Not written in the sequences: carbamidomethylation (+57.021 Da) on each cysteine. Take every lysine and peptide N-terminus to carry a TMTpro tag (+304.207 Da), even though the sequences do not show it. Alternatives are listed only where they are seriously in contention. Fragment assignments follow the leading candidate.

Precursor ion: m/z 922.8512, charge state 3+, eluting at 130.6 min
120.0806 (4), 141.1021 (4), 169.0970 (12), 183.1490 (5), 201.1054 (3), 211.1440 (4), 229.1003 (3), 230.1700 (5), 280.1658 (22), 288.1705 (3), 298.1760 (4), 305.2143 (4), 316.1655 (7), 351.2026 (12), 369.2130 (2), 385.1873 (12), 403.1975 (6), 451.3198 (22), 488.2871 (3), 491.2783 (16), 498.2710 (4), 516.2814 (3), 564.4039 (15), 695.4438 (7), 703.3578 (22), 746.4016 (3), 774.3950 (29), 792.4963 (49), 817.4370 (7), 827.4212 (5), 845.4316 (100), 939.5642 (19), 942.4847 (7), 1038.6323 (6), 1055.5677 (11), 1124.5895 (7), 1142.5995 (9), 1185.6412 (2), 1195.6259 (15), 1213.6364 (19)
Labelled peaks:
m/z 451.3198: y1
m/z 564.4039: y2
m/z 695.4438: y3
m/z 792.4963: y4
m/z 939.5642: y5
m/z 1038.6323: y6
m/z 491.2783: b2
m/z 703.3578: b4
m/z 774.3950: b5
m/z 845.4316: b6
m/z 942.4847: b7
m/z 1055.5677: b8
m/z 1142.5995: b9
m/z 1213.6364: b10
m/z 827.4212: b6-H2O
m/z 1124.5895: b9-H2O
m/z 1195.6259: b10-H2O
m/z 746.4016: a5
m/z 817.4370: a6
m/z 1185.6412: a10
m/z 141.1021: int. AP-CO
m/z 169.0970: int. AP
m/z 183.1490: int. PL-CO
m/z 201.1054: int. PM-CO
m/z 211.1440: int. PL
m/z 229.1003: int. PM
m/z 280.1658: int. PLS-H2O
m/z 298.1760: int. PLS
m/z 316.1655: int. PAF
m/z 369.2130: int. APLS
m/z 403.1975: int. PAFS
m/z 516.2814: int. PAFSL
m/z 120.0806: immonium F
m/z 305.2143: intact tag
Candidates, best first:
#1 GEPDAAPLSAPAFSLVFPMLK [0.99]
Modified residues: only the fixed ones | Chemical formula: C117[13C]14H206N24[15N]4O34S | Precursor error: -0.2 ppm | Cleavages seen: 14 of 20 | Measured neutral mass: 2765.532 Da

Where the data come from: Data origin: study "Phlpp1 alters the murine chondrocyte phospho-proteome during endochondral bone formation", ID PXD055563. Biological source: Mus musculus. Recorded for this sample: material: chondrocytes; extract: total protein (unenriched); fraction: 08. Digested with trypsin. Note that the instrument was Orbitrap Fusion Lumos.